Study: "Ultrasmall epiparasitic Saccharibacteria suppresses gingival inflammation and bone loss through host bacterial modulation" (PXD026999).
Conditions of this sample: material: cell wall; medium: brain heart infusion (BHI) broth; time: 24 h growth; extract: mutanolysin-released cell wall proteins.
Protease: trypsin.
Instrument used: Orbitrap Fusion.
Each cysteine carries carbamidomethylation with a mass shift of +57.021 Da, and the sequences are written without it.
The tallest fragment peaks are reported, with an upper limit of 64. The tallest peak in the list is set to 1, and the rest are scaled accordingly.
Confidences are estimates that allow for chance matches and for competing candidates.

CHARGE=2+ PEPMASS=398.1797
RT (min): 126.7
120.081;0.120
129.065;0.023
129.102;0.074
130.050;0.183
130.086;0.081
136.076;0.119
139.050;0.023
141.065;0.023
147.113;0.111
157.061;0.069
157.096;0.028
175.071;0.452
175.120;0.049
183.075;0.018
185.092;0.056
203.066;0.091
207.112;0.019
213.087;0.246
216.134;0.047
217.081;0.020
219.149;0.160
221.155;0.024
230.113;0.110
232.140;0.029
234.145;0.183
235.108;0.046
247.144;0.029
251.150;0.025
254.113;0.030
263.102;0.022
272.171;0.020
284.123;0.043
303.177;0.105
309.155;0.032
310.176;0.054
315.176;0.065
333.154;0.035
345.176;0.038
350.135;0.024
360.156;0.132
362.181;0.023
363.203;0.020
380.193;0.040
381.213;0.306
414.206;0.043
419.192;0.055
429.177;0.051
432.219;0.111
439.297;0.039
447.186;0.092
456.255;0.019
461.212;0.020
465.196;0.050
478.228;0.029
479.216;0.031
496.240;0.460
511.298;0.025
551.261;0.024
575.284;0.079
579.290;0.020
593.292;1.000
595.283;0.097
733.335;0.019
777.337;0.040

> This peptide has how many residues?
7 residues long.

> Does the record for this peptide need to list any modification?
No modification to report.

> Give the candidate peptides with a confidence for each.
1. DSPDFSK (0.99)

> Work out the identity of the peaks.
120.081 Imm-F, 129.102 y1-18, 130.086 y1-17, 147.113 y1, 157.096 internal SP-28, 175.071 a2, 185.092 internal SP, 203.066 b2, 207.112 internal FS-28, 213.087 internal PD, 216.134 y2-18, 234.145 y2, 235.108 internal FS, 263.102 internal DF, 350.135 internal DFS, 360.156 internal PDF, 363.203 y3-18, 381.213 y3, 447.186 internal SPDF, 478.228 y4-18, 479.216 y4-17, 496.240 y4, 575.284 y5-18, 593.292 y5

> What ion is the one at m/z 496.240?
The ion y4 accounts for m/z 496.240: the last 4 residues (DFSK), charge 1+.